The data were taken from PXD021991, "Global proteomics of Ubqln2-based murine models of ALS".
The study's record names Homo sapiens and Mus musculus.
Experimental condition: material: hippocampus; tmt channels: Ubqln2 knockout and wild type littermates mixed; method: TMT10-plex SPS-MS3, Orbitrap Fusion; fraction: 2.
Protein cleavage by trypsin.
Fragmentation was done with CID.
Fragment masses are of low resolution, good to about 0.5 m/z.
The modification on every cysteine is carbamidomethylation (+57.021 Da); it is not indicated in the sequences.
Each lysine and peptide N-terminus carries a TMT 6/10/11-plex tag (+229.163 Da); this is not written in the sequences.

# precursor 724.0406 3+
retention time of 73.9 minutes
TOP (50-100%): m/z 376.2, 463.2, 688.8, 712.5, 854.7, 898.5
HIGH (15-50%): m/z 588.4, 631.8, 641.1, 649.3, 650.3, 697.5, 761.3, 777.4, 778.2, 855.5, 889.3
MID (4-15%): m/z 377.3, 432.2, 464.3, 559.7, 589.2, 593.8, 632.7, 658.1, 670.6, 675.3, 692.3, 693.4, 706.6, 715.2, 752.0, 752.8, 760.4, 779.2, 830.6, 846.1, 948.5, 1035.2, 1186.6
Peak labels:
- y1, 376.2
- y1 isotope, 377.3
- b2, 432.2
- y2, 463.2
- y2 isotope, 464.3
- b10-H2O²⁺ or a4, 588.4
- b11-H2O²⁺, 631.8
- b11²⁺, 641.1
- y3, 649.3
- y3 isotope, 650.3
- b12²⁺, 697.5
- b13-H2O²⁺ or b13-NH3²⁺, 752.8
- y4-NH3, 760.4
- b13²⁺, 761.3
- y4, 777.4
- b14²⁺, 854.7
- b7, 948.5
Candidates:
- MAPSTCASTGSLQWSK (confidence 99%)
Modifications: only the fixed ones | Formula: C87[13C]8H154N22[15N]2O29S2 | Precursor error: +1.6 ppm | Matched intensity: 48% | Neutral mass: 2169.100 Da | Residues the ladder does not order: M1-A2, P3-A7, S8-S11